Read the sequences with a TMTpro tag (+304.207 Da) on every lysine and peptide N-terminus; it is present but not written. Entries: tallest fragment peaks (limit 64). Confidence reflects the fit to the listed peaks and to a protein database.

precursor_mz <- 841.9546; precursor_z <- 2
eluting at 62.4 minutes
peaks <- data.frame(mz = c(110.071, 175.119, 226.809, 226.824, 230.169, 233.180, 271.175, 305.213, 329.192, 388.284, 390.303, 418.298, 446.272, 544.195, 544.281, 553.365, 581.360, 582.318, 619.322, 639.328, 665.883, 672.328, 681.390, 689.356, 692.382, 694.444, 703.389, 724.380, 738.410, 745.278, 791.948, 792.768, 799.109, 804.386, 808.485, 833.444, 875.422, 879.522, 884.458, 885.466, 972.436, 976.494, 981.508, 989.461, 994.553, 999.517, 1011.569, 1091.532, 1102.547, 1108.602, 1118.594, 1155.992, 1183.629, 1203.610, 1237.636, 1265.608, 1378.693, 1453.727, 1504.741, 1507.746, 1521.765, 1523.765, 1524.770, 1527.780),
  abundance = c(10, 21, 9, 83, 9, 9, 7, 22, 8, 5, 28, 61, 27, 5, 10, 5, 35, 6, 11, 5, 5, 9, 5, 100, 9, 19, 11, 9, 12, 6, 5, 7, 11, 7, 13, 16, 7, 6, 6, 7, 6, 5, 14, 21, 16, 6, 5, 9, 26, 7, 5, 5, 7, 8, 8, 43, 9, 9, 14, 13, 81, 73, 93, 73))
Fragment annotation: [(175.119, "y1"), (271.175, "y2-NH3"), (305.213, "cleaved tag"), (390.303, "a1"), (418.298, "b1"), (446.272, "y4"), (553.365, "a2"), (581.360, "b2"), (672.328, "y6-NH3"), (689.356, "y6"), (694.444, "b3"), (804.386, "y7"), (808.485, "b4"), (833.444, "parent-NH3++"), (875.422, "y8"), (879.522, "b5"), (972.436, "y9-NH3"), (989.461, "y9"), (994.553, "b6"), (1102.547, "y10"), (1108.602, "b7"), (1237.636, "b8"), (1265.608, "y11")]
Interpretation: LYINADNEASIR (99%)
Modifications: only the fixed ones
Calculated monoisotopic mass: 1681.8960 Da
Error: -0.8 ppm
Matched intensity: 43%
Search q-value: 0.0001

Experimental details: Proteins were subjected to digestion with trypsin. Mass spectrometer: Orbitrap Fusion Lumos.